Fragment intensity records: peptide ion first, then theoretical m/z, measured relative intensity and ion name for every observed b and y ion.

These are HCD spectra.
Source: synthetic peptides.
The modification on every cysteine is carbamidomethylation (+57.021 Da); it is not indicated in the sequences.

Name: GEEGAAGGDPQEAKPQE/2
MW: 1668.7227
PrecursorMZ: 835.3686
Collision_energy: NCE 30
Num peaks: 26
187.071 43 b2
316.114 16 b3
373.135 8 b4
373.172 2 y3
463.733 9 y8(2+)
501.267 1 y4
515.210 21 b6
572.231 4 b7
572.304 29 y5
613.786 5 y12(2+)
629.253 3 b8
649.305 2 y13(2+)
677.815 3 y14(2+)
701.346 14 y6
742.337 4 y15(2+)
744.279 16 b9
829.405 2 y7
926.458 100 y8
969.391 3 b11
1041.485 9 y9
1098.506 17 y10
1155.528 56 y11
1226.565 44 y12
1297.602 5 y13
1354.623 7 y14
1483.666 2 y15

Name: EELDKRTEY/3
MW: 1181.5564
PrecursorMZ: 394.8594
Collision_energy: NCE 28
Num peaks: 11
182.081 43 y1
259.092 2 b2
348.687 36 y5(2+)
406.201 79 y6(2+)
436.727 8 b7(2+)
462.743 100 y7(2+)
501.249 7 b8(2+)
527.264 16 y8(2+)
568.273 8 y4
696.367 8 y5
811.394 10 y6

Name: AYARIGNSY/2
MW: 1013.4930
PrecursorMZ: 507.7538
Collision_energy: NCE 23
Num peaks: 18
182.081 30 y1
235.108 31 b2
269.113 28 y2
306.145 5 b3
373.701 2 b7(2+)
383.156 3 y3
417.217 12 b8(2+)
440.178 2 y4
462.246 14 b4
472.235 9 y8(2+)
553.262 7 y5
575.330 13 b5
632.352 10 b6
709.363 14 y6
746.394 34 b7
780.400 100 y7
833.426 41 b8
943.463 7 y8

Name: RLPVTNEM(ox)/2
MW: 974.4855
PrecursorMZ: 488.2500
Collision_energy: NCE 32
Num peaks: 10
166.053 100 y1
270.192 26 b2
295.096 11 y2
409.139 3 y3
466.314 45 b4
510.186 3 y4
567.361 20 b5
681.404 42 b6
706.308 5 y6
810.447 41 b7

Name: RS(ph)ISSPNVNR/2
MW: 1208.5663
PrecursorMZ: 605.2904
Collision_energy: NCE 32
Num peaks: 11
175.119 79 y1
289.162 13 y2
324.107 53 b2
388.230 8 y3
599.326 68 y5
686.358 46 y6
773.390 89 y7
822.351 13 b7
886.474 100 y8
921.419 14 b8
1035.462 22 b9

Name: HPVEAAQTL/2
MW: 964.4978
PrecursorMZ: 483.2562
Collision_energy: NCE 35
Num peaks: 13
132.102 58 y1
232.119 1 b4(2+)
233.150 90 y2
235.119 71 b2
267.637 7 b5(2+)
303.156 14 b6(2+)
334.187 13 b3
417.709 2 b8(2+)
463.230 26 b4
534.267 95 b5
605.304 100 b6
733.363 52 b7
834.410 7 b8

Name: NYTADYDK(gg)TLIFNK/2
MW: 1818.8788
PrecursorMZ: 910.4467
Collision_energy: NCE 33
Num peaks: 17
147.113 22 y1
261.156 70 y2
278.114 77 b2
379.161 27 b3
408.224 100 y3
521.308 45 y4
565.225 5 b5
634.392 22 y5
735.440 33 y6
771.894 10 y12(2+)
853.425 8 y13(2+)
977.578 30 y7
1092.605 33 y8
1255.668 34 y9
1370.695 45 y10
1441.732 41 y11
1542.780 36 y12

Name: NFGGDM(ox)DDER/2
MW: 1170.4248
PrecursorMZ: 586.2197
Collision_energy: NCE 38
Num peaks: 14
175.119 27 y1
262.119 22 b2
304.162 100 y2
319.140 6 b3
341.129 2 y5(2+)
398.643 2 y6(2+)
419.188 25 y3
427.153 2 y7(2+)
529.198 1 y9(2+)
534.215 14 y4
681.251 15 y5
796.278 5 y6
853.299 14 y7
910.321 45 y8

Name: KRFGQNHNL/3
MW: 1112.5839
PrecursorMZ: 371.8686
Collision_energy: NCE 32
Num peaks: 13
132.102 35 y1
245.150 21 b4(2+)
246.145 12 y2
285.203 9 b2
366.201 9 b6(2+)
383.204 9 y3
434.730 100 b7(2+)
489.293 23 b4
491.752 14 b8(2+)
493.252 12 y8(2+)
497.247 7 y4
617.352 37 b5
731.395 88 b6

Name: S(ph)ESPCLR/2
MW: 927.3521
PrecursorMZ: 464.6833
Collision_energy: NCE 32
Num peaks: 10
175.119 27 y1
273.147 27 y4(2+)
288.203 22 y2
297.048 6 b2
316.663 6 y5(2+)
384.080 3 b3
448.234 46 y3
545.286 100 y4
632.318 36 y5
761.361 1 y6

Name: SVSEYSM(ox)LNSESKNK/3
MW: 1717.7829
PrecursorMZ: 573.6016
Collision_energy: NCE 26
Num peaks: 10
187.108 17 b2
274.140 2 b3
476.283 1 y4
577.280 5 y10(2+)
658.811 14 y11(2+)
692.357 1 y6
723.332 6 y12(2+)
766.849 100 y13(2+)
806.400 2 y7
919.484 1 y8